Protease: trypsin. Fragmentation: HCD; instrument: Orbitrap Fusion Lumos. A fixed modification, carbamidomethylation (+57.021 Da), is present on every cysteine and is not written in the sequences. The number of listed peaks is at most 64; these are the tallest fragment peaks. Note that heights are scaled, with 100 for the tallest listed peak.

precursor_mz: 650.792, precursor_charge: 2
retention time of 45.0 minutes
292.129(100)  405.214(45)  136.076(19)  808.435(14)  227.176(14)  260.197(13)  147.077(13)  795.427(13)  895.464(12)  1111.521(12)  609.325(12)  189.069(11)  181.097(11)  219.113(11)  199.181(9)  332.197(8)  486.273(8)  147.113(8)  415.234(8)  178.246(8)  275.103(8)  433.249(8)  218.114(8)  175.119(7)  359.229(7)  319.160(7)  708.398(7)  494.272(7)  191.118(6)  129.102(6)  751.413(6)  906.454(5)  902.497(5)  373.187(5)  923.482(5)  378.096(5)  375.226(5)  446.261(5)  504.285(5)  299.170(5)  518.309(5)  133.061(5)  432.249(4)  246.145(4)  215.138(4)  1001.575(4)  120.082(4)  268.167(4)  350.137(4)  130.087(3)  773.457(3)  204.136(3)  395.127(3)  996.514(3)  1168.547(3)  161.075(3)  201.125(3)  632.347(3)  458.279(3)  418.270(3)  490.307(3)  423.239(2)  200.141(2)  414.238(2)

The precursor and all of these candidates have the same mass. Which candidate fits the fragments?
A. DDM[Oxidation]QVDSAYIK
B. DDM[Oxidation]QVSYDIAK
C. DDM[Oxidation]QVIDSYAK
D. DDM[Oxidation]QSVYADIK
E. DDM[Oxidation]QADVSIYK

Selected: D, DDM[Oxidation]QSVYADIK. Matched b and y fragment ions: 5 for A, 6 for B, 4 for C, 9 for D and 4 for E.

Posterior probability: 99%
Ion assignments: 129.102 -> y1-18 | 130.087 -> y1-17 | 136.076 -> imm Y | 147.113 -> y1 | 260.197 -> y2 | 375.226 -> y3 | 378.096 -> b3 | 446.261 -> y4 | 609.325 -> y5 | 708.398 -> y6 | 795.427 -> y7 | 906.454 -> y8-17 | 923.482 -> y8
Apparently also in the isolation window: IGQVENIQTLGK/2 at m/z 650.37, with 204.136 -> y2 | 299.170 -> b3 | 418.270 -> y4 | 773.457 -> y7 | 902.497 -> y8